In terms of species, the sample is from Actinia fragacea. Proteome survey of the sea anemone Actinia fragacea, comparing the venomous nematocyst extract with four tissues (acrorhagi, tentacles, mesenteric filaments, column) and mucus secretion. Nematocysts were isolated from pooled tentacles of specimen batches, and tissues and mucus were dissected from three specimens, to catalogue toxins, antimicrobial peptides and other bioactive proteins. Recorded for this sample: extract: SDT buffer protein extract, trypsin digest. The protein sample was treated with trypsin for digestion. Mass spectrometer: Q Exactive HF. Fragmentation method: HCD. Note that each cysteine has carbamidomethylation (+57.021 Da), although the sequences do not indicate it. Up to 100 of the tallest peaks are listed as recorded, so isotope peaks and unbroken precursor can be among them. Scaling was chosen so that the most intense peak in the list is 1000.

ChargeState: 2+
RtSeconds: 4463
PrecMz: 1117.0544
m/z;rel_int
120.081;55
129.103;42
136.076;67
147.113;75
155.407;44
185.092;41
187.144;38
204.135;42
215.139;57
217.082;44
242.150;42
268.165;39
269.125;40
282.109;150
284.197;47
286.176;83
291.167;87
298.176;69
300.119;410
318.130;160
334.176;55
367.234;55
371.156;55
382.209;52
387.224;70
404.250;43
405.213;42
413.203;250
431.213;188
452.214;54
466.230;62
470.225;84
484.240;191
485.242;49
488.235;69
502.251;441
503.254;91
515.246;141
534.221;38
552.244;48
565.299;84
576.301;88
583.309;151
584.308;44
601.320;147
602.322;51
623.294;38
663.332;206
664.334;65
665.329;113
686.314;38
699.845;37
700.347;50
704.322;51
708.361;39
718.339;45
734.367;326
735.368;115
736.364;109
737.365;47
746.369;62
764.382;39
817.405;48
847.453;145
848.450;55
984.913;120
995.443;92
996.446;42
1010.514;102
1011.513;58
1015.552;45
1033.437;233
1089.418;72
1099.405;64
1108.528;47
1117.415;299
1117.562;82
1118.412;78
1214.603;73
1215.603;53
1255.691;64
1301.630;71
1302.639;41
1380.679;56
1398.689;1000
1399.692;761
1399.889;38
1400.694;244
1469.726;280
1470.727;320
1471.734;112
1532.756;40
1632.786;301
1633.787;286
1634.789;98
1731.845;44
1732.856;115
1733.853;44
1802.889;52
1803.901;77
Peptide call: DTTIAVYAPSGFYIASGDISGK (confident)
Elemental formula: C101H153N23O34 | Monoisotopic mass: 2232.0950 Da | Cleavages seen: 18 of 21 | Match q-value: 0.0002 | Precursor neutral mass: 2232.094 Da | Order not shown by the fragments: D1-T2, G11-F12, G17-D18
Fragment ions:
120.081,imm F
129.103,y1-H2O
136.076,imm Y
147.113,y1
185.092,internal PS
187.144,internal TI-CO
204.135,y2
215.139,internal TI
217.082,b2
268.165,internal TIA-H2O
284.197,internal IAV
286.176,internal TIA
291.167,y3
300.119,b3-H2O
318.130,b3
334.176,internal AVY
387.224,y4-NH3
404.250,y4
405.213,internal AVYA
413.203,b4-H2O
431.213,b4
484.240,b5-H2O
485.242,b5-H2O M+1
502.251,b5
503.254,b5 M+1
552.244,internal PSGFY
576.301,y6
583.309,b6-H2O
584.308,b6-H2O M+1
601.320,b6
602.322,b6 M+1
663.332,y7
664.334,y7 M+1
665.329,internal PSGFYI
699.845,y14²⁺
700.347,y14²⁺ M+1
734.367,y8
735.368,y8 M+1
746.369,b7-H2O
764.382,b7
817.405,b8-H2O
847.453,y9
848.450,y9 M+1
1010.514,y10
1011.513,y10 M+1
1214.603,y12
1215.603,y12 M+1
1301.630,y13
1302.639,y13 M+1
1380.679,y14-H2O
1398.689,y14
1399.692,y14 M+1
1400.694,y14 M+2
1469.726,y15
1470.727,y15 M+1
1471.734,y15 M+2
1632.786,y16
1633.787,y16 M+1
1634.789,y16 M+2
1731.845,y17
1802.889,y18
1803.901,y18 M+1